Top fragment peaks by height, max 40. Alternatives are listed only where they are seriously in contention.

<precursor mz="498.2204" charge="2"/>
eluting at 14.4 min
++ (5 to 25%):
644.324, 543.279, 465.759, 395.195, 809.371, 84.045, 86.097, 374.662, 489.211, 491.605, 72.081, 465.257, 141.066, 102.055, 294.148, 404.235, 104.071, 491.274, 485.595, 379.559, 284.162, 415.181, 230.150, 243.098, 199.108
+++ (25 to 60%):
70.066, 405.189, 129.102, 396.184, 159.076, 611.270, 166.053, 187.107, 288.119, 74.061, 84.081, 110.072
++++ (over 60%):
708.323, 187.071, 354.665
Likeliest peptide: GETPSETKM[+15.9949]
How sure: firm, 99%
Other candidates: nothing close
Formula: C39H66N10O18S
Precursor error: -1.5 ppm
Measured neutral mass: 994.426 Da
Ion assignments:
y1	166.053
y2	294.148
y3	395.195
y5	611.270
y6	708.323
y6 2+	354.665
y7	809.371
y7 2+	405.189
b2	187.071
b3	288.119
y2-CH4SO	230.150
y6-CH4SO	644.324
y7-H2O 2+	396.184
a2	159.076
p-H2O 2+	489.211
internal TP	199.108
internal ETPS	415.181
internal PSETK	543.279
P immonium	70.066
T immonium	74.061
E-H2O immonium	84.045
K-NH3 immonium	84.081
E immonium	102.055

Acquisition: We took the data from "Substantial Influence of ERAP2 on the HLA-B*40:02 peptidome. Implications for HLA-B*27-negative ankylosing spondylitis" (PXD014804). Sample: Homo sapiens. The sample: strain: HMy2.C1R transfected with HLA-B*40:02; material: B lymphoblastoid cells; extract: HLA class I-bound peptides (W6/32 immunoaffinity, acid elution). Sample preparation did not include digestion with a protease. How were the spectra acquired? On Q Exactive, using HCD.